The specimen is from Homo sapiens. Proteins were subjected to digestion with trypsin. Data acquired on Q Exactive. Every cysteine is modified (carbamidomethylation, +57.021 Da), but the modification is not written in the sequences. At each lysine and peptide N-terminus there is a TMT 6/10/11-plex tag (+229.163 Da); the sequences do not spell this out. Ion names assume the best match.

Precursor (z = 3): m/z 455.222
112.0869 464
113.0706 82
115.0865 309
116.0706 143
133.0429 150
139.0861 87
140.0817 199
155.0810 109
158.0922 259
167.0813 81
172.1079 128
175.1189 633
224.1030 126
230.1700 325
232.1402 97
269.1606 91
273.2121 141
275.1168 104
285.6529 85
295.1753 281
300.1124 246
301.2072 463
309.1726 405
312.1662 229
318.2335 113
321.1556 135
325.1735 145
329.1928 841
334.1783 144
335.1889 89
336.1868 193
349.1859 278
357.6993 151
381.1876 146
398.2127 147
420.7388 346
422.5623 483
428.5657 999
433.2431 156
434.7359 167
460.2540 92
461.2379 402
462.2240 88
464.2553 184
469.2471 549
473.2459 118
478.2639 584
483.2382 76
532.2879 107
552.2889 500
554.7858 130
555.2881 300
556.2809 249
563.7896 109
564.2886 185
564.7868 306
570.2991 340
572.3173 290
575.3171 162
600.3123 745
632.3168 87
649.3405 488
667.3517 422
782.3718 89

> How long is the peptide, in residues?
10 residues.

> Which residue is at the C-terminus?
R, arginine.

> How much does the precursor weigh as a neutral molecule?
With 1.00728 as the proton mass, (m/z − 1.00728) × 3 = 1362.644 Da.

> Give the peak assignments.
[(112.0869, "immonium R-NH3"), (133.0429, "immonium C(cam)"), (155.0810, "internal PG"), (158.0922, "y1-NH3+"), (175.1189, "y1+"), (230.1700, "whole tag"), (232.1402, "y2+"), (273.2121, "a1+"), (301.2072, "b1+"), (309.1726, "b3++"), (312.1662, "y3-NH3+"), (325.1735, "y7-H3PO4++"), (329.1928, "y3+"), (349.1859, "b4-NH3++"), (357.6993, "b4++"), (398.2127, "y4-H3PO4+"), (422.5623, "parent-H3PO4+++"), (433.2431, "a2+"), (434.7359, "b6++"), (461.2379, "b2+"), (469.2471, "b7-H3PO4++"), (483.2382, "y9-H3PO4++"), (552.2889, "y6-H3PO4+"), (600.3123, "b3-NH3+"), (649.3405, "y7-H3PO4+")]

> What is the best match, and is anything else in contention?
1. ACRPPGS[Phospho]PGR 0.99

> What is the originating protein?
Protein phosphatase 1 regulatory subunit 3D (PPP1R3D, O95685), residues 40 to 49.

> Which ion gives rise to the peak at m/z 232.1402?
The ion observed at m/z 232.1402 is y2+. It represents the last 2 residues (GR), charge 1+.

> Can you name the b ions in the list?
b1, b2, b3, b4 and b6.